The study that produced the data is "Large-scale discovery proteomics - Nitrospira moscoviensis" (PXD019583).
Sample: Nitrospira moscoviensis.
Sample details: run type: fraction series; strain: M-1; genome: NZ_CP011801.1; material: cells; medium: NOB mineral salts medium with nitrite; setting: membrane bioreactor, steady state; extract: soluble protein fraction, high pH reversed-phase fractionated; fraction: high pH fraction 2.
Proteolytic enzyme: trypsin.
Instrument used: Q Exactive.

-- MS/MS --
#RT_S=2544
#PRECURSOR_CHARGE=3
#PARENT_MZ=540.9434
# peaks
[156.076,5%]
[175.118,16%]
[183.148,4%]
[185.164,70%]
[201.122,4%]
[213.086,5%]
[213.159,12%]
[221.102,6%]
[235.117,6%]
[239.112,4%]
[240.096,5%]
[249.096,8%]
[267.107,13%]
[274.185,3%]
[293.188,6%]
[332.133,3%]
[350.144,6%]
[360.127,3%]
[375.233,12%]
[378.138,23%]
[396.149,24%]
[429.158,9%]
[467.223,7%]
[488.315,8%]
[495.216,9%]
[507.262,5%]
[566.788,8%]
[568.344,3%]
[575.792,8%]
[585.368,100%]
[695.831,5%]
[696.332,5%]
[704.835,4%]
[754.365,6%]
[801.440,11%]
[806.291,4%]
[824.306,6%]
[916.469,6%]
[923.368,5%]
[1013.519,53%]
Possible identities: {"LVEEHPDTDPLTVR": "confident, 99%"}
Mods: none; Theoretical neutral mass: 1619.8155 Da; Intensity explained: 90%; Bond coverage: 11 of 13; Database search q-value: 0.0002; Taxon: Nitrospira moscoviensis; Residues whose order the peaks leave open: T8-D9
Peaks accounted for: y5 585.368, a2 185.164, y9 1013.519, int. EEH 396.149, int. EEH-H2O 378.138, y1 175.118, int. EH 267.107, y3 375.233, b2 213.159, y7 801.440, int. PDTD 429.158, int. VEEH 495.216, y10++ 575.792, y10-H2O++ 566.788, int. EH-H2O 249.096, y4 488.315, int. HPD 350.144, y5++ 293.188, y13++ 754.365, y8 916.469, int. HP 235.117, y12-H2O++ M+1 696.332, y9++ 507.262, y12-H2O++ 695.831, int. PD 213.086, y12++ 704.835, int. TV 201.122, int. EH-CO 239.112, y5-NH3 568.344, y2 274.185